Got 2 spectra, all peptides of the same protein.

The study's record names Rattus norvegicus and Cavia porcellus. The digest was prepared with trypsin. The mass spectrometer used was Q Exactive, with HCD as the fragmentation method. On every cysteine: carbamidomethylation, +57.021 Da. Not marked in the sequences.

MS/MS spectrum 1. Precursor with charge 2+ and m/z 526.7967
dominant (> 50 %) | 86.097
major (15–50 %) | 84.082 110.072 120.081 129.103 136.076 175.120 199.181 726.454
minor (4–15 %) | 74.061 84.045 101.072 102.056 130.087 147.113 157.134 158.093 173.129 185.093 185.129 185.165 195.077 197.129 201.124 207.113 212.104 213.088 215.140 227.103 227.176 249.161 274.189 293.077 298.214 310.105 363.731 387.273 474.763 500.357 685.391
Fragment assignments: 175.12 y1, 274.19 y2, 387.27 y3, 500.36 y4, 726.45 y6, 363.73 y6²⁺, 212.10 b2, 158.09 y1-NH3, 195.08 b2-NH3, 310.11 b3-NH3, 84.05 imm(E-H2O), 86.10 imm(L/I), 102.06 imm(E)
Proposed peptide: NPDPELLVR
Estimated probability: 99%

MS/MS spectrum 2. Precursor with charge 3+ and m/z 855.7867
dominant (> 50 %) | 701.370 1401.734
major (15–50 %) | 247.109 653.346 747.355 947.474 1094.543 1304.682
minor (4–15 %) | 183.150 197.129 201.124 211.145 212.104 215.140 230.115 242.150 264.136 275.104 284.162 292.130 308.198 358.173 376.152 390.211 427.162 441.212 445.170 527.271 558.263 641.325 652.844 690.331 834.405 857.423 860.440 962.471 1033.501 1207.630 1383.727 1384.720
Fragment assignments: 390.21 y3, 527.27 y4, 264.14 y4²⁺, 690.33 y5, 747.36 y6, 860.44 y7, 947.47 y8, 1094.54 y9, 1207.63 y10, 1304.68 y11, 652.84 y11²⁺, 1401.73 y12, 701.37 y12²⁺, 292.13 b2, 1383.73 y12-H2O, 275.10 b2-NH3, 376.15 b3-NH3, 834.41 b8-H2O, 962.47 b9-H2O, 1033.50 b10-H2O, 183.15 LP-CO internal, 197.13 LT-H2O internal, 201.12 SL internal, 211.15 LP internal, 212.10 TQ-H2O internal, 215.14 LT internal, 230.12 TQ internal, 308.20 LPP internal, 358.17 GTQA internal, 653.35 y11²⁺ 13C, 1384.72 y12-H2O 13C
Proposed peptide: QYTSLTGTQALPPLFSLGYHQSR
Estimated probability: 99%

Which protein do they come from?
Neutral alpha-glucosidase AB (GANAB, H0V1E2, Cavia porcellus).

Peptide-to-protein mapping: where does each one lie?
QYTSLTGTQALPPLFSLGYHQSR (397-419), NPDPELLVR (673-681).

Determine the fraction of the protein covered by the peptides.
32 of the 963 residues, or 3%.